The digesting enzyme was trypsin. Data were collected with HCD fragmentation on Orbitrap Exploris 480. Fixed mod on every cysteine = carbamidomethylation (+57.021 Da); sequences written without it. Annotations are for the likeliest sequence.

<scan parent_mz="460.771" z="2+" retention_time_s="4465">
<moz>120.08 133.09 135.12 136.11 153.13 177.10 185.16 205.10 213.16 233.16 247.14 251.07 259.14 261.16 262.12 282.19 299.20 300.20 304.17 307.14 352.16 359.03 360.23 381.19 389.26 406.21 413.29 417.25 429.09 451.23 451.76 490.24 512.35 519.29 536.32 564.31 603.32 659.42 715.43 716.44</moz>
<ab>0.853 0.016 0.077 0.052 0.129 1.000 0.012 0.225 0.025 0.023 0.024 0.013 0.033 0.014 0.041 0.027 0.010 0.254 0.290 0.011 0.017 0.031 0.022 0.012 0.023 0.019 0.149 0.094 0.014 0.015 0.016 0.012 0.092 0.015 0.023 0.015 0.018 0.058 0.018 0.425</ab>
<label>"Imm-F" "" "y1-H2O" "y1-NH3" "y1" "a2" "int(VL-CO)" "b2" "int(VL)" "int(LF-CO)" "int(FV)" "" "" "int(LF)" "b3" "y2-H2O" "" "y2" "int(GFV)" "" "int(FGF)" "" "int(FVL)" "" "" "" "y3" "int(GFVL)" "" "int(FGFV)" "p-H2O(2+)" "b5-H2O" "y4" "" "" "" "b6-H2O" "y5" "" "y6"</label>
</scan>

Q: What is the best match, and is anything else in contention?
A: GFGFVLFK(+6) (prob. 99%)